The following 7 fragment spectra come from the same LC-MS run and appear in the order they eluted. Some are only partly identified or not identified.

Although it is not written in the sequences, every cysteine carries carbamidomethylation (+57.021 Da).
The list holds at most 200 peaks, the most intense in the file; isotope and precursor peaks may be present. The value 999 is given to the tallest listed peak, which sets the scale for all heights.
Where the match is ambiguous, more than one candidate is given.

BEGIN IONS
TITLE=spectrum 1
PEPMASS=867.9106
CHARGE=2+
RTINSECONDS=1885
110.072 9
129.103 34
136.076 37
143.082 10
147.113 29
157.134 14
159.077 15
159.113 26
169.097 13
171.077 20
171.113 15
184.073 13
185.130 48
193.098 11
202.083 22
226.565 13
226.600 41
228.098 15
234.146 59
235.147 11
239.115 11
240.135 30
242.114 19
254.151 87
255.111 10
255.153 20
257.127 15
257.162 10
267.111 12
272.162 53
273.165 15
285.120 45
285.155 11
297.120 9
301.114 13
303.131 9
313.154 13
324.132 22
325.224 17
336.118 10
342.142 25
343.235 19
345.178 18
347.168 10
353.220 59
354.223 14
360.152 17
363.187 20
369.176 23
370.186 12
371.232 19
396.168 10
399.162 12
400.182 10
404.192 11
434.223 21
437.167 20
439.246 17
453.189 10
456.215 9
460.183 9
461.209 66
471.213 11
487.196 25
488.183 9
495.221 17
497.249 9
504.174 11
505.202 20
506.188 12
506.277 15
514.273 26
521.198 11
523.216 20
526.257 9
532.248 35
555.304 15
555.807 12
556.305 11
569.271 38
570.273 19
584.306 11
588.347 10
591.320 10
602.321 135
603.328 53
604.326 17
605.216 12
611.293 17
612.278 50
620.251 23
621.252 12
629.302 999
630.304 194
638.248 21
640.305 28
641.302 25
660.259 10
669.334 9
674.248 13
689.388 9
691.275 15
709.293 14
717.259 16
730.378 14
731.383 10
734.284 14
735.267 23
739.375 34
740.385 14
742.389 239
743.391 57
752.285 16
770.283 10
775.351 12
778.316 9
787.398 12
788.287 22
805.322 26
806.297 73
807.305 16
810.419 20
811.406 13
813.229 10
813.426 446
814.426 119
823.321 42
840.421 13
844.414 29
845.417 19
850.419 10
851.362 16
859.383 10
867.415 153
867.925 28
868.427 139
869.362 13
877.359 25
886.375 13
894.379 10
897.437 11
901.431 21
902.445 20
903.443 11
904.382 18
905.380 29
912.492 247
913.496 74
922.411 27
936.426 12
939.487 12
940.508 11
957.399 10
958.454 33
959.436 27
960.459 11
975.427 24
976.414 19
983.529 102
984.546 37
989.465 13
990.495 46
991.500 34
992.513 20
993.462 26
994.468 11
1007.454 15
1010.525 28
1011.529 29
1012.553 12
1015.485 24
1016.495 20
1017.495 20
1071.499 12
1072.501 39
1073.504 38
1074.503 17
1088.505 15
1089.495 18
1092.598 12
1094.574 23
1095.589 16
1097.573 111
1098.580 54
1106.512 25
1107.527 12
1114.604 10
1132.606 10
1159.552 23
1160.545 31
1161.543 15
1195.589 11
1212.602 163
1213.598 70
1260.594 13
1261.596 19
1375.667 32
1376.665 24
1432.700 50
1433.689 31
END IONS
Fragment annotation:
ion	m/z
y3	347.168
y4	404.192
y5	461.209
y6	532.248
y7	629.302
y8	742.389
y9	813.426
y10	912.492
y11	983.529
y12	1097.573
y13	1212.602
y14	1375.667
y15	1432.700
b3	202.083
b4	303.131
b5	360.152
b6	523.216
b7	638.248
b8	752.285
b9	823.321
b12	1106.512
y7-H2O	611.293
y7-NH3	612.278
b3-H2O	184.073
b4-H2O	285.120
b5-H2O	342.142
b6-H2O	505.202
b8-H2O	734.284
b8-NH3	735.267
b9-H2O	805.322
b9-NH3	806.297
b10-H2O	904.382
b11-H2O	975.427
b11-NH3	976.414
b12-H2O	1088.505
b12-NH3	1089.495
a6	495.221
int AL-CO	157.134
int TG	159.077
int PA	169.097
int AV	171.113
int AL	185.130
int NAV	285.155
int DNA	301.114
int GYD	336.118
int ALPA	353.220
int DNAV	400.182
int TGYD	437.167
int PAGGR	439.246
immonium Y	136.076
int ALPA M+1	354.223
y7 M+1	630.304
y8 M+1	743.391
b9-NH3 M+1	807.305
y9 M+1	814.426
y10 M+1	913.496
y12 M+1	1098.580
y13 M+1	1213.598
y14 M+1	1376.665
Peptide: GGSTGYDNAVALPAGGRGD 99%

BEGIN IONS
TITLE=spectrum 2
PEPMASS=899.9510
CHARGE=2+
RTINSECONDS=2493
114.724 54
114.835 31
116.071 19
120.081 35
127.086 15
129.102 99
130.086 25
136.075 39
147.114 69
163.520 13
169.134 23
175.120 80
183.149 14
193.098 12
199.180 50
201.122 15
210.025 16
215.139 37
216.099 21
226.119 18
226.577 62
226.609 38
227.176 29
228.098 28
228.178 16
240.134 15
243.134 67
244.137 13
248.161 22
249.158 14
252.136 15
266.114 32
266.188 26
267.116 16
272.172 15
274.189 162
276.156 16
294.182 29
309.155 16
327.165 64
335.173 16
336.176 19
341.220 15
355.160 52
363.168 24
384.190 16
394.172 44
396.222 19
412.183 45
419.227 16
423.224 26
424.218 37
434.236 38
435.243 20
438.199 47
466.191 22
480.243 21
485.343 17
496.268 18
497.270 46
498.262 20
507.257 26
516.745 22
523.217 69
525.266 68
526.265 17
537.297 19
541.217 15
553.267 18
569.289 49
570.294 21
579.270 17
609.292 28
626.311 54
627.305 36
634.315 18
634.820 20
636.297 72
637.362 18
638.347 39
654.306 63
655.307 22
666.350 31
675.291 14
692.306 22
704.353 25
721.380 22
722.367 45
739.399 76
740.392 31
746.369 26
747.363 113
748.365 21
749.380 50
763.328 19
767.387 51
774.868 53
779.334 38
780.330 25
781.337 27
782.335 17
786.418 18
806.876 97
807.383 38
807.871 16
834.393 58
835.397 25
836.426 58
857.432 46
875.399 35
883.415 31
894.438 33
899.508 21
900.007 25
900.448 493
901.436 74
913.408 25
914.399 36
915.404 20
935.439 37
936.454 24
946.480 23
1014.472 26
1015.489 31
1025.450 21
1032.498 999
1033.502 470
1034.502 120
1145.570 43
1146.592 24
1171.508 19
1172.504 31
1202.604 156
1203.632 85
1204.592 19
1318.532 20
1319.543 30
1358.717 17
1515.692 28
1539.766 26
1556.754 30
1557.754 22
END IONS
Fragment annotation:
ion	m/z
y1	175.120
y2	274.189
y7	747.363
y8	834.393
y9	935.439
y10	1032.498
y10++	516.745
y11	1145.570
y12	1202.604
y14	1358.717
y16	1556.754
b2	243.134
b7	654.306
b8	767.387
y10-H2O	1014.472
b6-H2O	579.270
b7-H2O	636.297
b8-H2O	749.380
a2	215.139
a7	626.311
a8	739.399
int TN(-nh3)GV	355.160
b2 M+1	244.137
b7 M+1	655.307
y7 M+1	748.365
y8 M+1	835.397
y10 M+1	1033.502
y10 M+2	1034.502
y16 M+1	1557.754
Peptide: LETN(-nh3)GVGLPTSPSSSDVR 70% or other 30%

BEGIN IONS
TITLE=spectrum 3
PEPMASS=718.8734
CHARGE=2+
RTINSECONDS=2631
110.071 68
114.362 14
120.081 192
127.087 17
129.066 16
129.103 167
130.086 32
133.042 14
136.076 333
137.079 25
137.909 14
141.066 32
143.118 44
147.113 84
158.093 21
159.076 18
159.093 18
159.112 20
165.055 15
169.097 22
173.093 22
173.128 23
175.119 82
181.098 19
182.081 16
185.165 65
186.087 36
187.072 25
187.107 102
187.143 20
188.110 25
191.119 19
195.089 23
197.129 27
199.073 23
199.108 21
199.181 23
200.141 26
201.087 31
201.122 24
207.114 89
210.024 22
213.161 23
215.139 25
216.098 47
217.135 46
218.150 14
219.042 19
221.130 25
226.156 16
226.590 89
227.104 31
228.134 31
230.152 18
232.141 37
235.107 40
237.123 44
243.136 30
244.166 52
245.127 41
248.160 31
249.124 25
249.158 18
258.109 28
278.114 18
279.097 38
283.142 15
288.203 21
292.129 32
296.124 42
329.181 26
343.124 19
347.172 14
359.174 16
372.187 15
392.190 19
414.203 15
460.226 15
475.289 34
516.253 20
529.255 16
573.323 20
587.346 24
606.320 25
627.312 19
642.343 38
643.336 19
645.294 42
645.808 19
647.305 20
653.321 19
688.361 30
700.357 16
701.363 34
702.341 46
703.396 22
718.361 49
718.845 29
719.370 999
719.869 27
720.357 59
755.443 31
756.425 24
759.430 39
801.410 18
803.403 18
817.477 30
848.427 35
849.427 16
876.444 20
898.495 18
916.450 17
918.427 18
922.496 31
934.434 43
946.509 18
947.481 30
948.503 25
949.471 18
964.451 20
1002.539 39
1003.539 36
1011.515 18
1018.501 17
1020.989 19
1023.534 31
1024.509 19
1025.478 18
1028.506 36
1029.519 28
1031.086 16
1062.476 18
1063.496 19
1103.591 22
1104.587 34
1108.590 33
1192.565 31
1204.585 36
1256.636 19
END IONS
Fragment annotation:
ion	m/z
y1	182.081
y2	296.124
b2	200.141
b3	329.181
b5	529.255
b6	642.343
b7	755.443
b10	1028.506
y2-H2O	278.114
y2-NH3	279.097
b10-NH3	1011.515
immonium Y	136.076
immonium Y M+1	137.079
b10 M+1	1029.519
Peptide: KAEEALIESGLNY 50% or other 50%

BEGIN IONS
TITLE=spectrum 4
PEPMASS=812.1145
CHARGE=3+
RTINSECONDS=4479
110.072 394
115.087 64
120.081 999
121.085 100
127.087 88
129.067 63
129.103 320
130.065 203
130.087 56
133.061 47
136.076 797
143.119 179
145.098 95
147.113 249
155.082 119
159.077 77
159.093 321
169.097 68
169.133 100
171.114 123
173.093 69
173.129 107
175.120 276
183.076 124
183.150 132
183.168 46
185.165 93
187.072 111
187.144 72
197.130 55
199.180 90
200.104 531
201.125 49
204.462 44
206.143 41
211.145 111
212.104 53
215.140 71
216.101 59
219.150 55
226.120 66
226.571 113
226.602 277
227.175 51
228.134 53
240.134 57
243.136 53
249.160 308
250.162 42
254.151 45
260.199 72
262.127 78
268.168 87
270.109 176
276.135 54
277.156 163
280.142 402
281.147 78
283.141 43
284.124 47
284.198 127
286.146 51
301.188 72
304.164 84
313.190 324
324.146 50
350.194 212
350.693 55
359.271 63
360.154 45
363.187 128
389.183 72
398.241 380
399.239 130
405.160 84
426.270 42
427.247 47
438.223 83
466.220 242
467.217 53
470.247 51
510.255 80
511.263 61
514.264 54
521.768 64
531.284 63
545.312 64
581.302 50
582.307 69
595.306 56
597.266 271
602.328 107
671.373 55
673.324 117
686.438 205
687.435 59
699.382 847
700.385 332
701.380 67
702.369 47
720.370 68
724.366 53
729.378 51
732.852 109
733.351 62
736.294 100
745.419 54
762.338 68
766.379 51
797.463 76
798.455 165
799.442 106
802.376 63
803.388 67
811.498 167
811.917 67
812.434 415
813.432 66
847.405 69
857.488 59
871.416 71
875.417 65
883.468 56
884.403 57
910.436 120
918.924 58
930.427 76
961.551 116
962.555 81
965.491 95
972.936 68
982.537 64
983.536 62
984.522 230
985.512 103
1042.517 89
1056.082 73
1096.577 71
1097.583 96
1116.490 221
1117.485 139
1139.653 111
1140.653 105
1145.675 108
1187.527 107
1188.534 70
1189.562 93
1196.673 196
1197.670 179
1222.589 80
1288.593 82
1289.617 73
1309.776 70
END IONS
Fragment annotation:
ion	m/z
y1	147.113
y2	260.199
y3	359.271
y6	686.438
y8	961.551
y10	1145.675
y15++	857.488
b2	277.156
b6	720.370
b9	1042.517
b9++	521.768
b10++	595.306
y1-H2O	129.103
y1-NH3	130.087
y7-NH3	797.463
y7-NH3++	399.239
a2	249.160
int VAL	284.198
immonium F	120.081
immonium Y	136.076
immonium F M+1	121.085
a2 M+1	250.162
y6 M+1	687.435
y8 M+1	962.555
Peptide: IYEGKEPPQFVALFQPMVVLK isolated at M+1 75% or other 25%

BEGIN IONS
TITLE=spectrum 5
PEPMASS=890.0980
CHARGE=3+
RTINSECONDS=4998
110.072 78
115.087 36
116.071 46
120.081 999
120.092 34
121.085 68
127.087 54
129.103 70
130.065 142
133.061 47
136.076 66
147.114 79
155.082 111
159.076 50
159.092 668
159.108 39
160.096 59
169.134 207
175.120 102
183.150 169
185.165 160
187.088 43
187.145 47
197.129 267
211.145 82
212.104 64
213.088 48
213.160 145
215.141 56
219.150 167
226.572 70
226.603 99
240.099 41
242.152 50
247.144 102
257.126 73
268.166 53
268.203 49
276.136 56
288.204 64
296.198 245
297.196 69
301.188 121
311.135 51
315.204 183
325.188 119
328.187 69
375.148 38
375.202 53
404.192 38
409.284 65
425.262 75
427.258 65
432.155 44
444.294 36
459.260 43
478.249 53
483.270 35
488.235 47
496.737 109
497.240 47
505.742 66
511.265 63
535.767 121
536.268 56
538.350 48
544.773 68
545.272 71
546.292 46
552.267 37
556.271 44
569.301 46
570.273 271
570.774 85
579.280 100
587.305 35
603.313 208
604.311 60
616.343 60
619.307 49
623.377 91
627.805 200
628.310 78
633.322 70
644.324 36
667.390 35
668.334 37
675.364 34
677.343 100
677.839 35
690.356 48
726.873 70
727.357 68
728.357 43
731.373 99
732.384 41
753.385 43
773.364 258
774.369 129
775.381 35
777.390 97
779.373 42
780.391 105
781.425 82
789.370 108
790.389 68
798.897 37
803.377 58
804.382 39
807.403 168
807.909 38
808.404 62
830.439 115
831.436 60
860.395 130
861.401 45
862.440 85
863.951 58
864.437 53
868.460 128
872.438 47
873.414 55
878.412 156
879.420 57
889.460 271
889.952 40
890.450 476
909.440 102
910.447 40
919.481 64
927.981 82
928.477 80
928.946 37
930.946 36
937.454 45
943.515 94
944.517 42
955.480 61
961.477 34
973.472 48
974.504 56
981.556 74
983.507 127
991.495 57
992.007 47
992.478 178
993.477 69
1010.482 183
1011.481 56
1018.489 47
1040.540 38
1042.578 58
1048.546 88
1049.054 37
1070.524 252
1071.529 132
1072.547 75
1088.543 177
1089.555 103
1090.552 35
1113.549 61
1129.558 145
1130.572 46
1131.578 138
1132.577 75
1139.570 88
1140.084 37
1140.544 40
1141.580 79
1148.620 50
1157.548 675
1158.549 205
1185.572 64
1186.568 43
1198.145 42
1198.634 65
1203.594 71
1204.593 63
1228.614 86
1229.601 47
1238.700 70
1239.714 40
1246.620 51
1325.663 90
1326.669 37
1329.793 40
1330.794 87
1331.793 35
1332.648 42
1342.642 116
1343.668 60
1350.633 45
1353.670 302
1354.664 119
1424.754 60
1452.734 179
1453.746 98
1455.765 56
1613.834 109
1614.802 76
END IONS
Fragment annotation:
ion	m/z
y1	175.120
y5	633.322
y7	862.440
y16++	930.946
b2	215.141
b7	807.403
b7++	404.192
b9	992.478
b9++	496.737
b10++	570.273
y8-H2O	991.495
b2-H2O	197.129
b7-H2O	789.370
b9-NH3++	488.235
a2	187.145
immonium F	120.081
immonium F M+1	121.085
b9++ M+1	497.240
b10++ M+1	570.774
b7 M+1	808.404
b9 M+1	993.477
Peptide: TLKDSFDNAFTAM(ox)ISFQTKNSER isolated at M+1 55% or other 45%

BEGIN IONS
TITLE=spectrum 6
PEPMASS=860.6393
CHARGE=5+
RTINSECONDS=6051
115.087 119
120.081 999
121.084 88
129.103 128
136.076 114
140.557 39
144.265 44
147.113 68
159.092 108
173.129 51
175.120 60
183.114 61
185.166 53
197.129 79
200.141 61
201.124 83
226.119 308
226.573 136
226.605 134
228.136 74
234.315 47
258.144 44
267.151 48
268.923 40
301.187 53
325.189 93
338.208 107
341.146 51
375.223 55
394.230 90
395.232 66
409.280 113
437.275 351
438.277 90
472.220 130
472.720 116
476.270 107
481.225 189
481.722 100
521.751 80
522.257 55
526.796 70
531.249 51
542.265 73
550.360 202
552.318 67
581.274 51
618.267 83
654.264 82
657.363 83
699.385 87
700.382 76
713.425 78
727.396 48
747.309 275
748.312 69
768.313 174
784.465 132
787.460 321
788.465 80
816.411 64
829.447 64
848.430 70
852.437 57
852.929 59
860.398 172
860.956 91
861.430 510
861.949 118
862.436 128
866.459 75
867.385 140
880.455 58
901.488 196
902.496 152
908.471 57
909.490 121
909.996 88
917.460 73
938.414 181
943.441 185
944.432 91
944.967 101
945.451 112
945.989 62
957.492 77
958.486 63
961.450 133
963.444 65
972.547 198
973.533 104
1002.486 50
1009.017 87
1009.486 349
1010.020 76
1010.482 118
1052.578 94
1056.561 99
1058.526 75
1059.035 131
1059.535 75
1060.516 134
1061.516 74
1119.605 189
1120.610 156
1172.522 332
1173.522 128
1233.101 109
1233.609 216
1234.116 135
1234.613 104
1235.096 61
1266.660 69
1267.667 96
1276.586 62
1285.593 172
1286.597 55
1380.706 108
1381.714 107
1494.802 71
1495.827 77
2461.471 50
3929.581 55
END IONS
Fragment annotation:
ion	m/z
y1	147.113
y3	375.223
y4	476.270
y7	787.460
y7++	394.230
y8	901.488
y9	972.547
y10	1119.605
y11	1266.660
y12	1380.706
b5	618.267
b6	747.309
b8	961.450
b8++	481.225
b9	1060.516
b10++	581.274
b11	1276.586
b15++	880.455
b16++	944.967
b17++	1009.017
b18++	1058.526
b21++	1233.101
y1-H2O	129.103
y2-H2O	258.144
y15-NH3++	852.437
y16-H2O++	908.471
b8-H2O	943.441
b8-NH3	944.432
b8-H2O++	472.220
b9-H2O++	521.751
immonium F	120.081
immonium F M+1	121.084
b8-H2O++ M+1	472.720
b8++ M+1	481.722
b9-H2O++ M+1	522.257
b6 M+1	748.312
y7 M+1	788.465
y8 M+1	902.496
b18++ M+1	1059.035
b18++ M+2	1059.535
b9 M+1	1061.516
y10 M+1	1120.610
b21++ M+1	1233.609
b21++ M+2	1234.116
b21++ M+3	1234.613
y11 M+1	1267.667
y12 M+1	1381.714
Peptide: RNDTMELTVTDIEKLEQVFSDP(ox)QVLNFFANPTITVEK isolated at M+1 99%

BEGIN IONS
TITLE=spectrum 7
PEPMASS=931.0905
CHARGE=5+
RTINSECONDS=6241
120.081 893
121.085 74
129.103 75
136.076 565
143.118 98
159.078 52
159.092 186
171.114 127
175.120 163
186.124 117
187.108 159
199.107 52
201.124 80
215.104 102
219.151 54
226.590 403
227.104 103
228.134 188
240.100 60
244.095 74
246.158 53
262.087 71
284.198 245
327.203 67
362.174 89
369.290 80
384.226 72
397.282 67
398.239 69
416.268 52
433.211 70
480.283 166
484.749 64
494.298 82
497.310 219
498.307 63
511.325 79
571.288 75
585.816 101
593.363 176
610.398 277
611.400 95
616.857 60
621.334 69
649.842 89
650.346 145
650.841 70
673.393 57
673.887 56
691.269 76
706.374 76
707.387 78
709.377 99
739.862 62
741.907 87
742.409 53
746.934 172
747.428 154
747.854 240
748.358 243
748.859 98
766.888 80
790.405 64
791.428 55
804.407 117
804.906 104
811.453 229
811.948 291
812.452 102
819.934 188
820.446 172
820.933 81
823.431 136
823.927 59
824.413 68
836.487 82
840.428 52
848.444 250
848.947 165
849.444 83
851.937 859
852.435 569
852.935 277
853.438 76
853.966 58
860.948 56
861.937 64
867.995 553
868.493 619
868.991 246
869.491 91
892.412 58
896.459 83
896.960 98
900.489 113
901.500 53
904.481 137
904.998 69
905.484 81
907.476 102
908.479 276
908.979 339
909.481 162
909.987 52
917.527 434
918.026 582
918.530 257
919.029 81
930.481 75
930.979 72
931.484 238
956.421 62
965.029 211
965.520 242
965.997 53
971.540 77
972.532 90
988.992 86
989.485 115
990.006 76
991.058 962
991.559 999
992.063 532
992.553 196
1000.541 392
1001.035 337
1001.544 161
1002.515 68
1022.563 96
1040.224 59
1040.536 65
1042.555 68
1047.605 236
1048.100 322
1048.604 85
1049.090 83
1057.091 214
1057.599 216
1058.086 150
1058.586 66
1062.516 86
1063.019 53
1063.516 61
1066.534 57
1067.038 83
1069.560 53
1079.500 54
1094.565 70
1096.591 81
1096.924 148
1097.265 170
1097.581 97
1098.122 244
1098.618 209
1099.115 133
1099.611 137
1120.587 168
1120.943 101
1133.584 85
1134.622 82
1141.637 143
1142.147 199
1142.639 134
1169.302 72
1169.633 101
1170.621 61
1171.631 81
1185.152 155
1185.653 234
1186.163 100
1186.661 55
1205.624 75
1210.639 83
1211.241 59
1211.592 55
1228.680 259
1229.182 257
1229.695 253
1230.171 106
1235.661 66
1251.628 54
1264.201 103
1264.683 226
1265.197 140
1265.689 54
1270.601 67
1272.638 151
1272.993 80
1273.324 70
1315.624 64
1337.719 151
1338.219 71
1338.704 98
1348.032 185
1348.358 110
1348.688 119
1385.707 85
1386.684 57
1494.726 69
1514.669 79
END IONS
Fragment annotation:
ion	m/z
y1	175.120
y7	972.532
y9++	616.857
y10++	673.393
y11++	746.934
y12++	811.453
y13++	867.995
y14++	917.527
y15++	991.058
y16++	1047.605
y17++	1098.122
y18++	1141.637
y19++	1185.152
y20++	1228.680
y21++	1264.201
y22++	1337.719
b2	171.114
b3	284.198
b4	397.282
b5	511.325
b6	610.398
b8	836.487
b9	1022.563
b16++	907.476
b17++	988.992
b18++	1062.516
b33+++	1272.638
b5-NH3	494.298
b6-NH3	593.363
b23-NH3++	1270.601
a2	143.118
a4	369.290
int AS	159.078
int GK	186.124
int PE-CO	199.107
int PE	227.104
int IN	228.134
int DAG	244.095
int INV	327.203
int GIIN	398.239
int VEIR	498.307
immonium F	120.081
immonium Y	136.076
immonium W	159.092
immonium F M+1	121.085
b6 M+1	611.400
y12++ M+1	811.948
y12++ M+2	812.452
y13++ M+1	868.493
y13++ M+2	868.991
y13++ M+3	869.491
y14++ M+1	918.026
y14++ M+2	918.530
y14++ M+3	919.029
y15++ M+1	991.559
y15++ M+2	992.063
y16++ M+1	1048.100
y16++ M+2	1048.604
b18++ M+1	1063.019
b18++ M+2	1063.516
y17++ M+1	1098.618
y17++ M+2	1099.115
y17++ M+3	1099.611
y18++ M+1	1142.147
y18++ M+2	1142.639
y19++ M+1	1185.653
y19++ M+2	1186.163
y19++ M+3	1186.661
y20++ M+1	1229.182
y22++ M+1	1338.219
Peptide: IGIINVPEWYDAGKEQYFASSSTLFVIEFILFHYVEIRR isolated at M+1 95%

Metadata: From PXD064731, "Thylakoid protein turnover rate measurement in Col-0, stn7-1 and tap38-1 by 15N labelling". The sample was prepared from Arabidopsis thaliana. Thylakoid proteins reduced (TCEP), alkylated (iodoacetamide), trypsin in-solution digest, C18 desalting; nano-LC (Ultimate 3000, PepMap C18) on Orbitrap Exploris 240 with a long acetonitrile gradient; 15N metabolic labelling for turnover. Conditions of this sample: strain: Col-0; genotype: wild type; treatment: 15N metabolic labelling. Protease for the digest: trypsin. Spectra from Orbitrap Exploris 240, fragmentation method HCD.